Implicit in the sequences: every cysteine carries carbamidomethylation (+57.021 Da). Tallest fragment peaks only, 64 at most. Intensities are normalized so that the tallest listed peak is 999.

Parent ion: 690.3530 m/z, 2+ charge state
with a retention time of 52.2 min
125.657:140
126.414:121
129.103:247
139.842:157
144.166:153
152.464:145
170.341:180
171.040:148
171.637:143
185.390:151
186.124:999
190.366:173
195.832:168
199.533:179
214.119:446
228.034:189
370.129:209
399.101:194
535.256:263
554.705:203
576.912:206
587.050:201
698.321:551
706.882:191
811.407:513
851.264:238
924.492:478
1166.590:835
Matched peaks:
- 186.124: a2
- 1166.590: y10
- 698.321: y5
- 811.407: y6
- 924.492: y7
- 214.119: b2
- 535.256: y4
- 129.103: y1-H2O
Sequence: NVGNAILYECVK, strong
Calculated monoisotopic mass: 1378.6915 Da; Mass error: -0.0 ppm; Matched intensity: 55%; Bonds covered: 5 of 11; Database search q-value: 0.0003; Species: Plasmodium berghei; Residues the ladder does not order: N1-V2, G3-A5, E9-K12

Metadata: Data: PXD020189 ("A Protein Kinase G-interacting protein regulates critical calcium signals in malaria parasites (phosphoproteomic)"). Sample source (organism): Plasmodium berghei ANKA. Recorded for this sample: strain: ANKA. enzyme=trypsin. Recorded on Orbitrap Fusion Lumos.